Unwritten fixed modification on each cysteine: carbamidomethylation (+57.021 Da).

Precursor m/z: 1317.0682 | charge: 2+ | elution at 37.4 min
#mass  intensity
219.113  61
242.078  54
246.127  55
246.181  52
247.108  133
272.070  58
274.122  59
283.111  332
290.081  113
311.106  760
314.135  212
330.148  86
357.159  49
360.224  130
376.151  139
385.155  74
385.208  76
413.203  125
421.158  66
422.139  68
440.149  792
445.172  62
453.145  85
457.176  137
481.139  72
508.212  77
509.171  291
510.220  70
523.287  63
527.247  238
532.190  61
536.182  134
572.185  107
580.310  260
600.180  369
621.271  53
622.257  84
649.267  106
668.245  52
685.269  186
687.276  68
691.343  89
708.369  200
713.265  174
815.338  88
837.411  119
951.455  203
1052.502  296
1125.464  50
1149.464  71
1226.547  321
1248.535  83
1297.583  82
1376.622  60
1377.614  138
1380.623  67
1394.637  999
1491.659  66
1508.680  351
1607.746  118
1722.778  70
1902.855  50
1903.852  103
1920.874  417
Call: MYECLPTDVNPTCTNEQGYNVK
How sure: 90%
PTMs: only the fixed ones; Chemical formula: C110H169N29O40S3; Theoretical neutral mass: 2632.1244 Da; Error: -1.0 ppm; Bond coverage: 8 of 21; Measured neutral mass: 2632.122 Da
Peak annotations:
y2 246.181
y3 360.224
y4 523.287
y5 580.310
y6 708.369
y7 837.411
y8 951.455
y9 1052.502
y6-NH3 691.343

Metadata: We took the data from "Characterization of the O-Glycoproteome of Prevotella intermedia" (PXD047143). Source organism: Prevotella intermedia ATCC 25611 = DSM 20706. Sample details: strain: ATCC 25611. The protease used was trypsin. Source instrument: Orbitrap Fusion Lumos.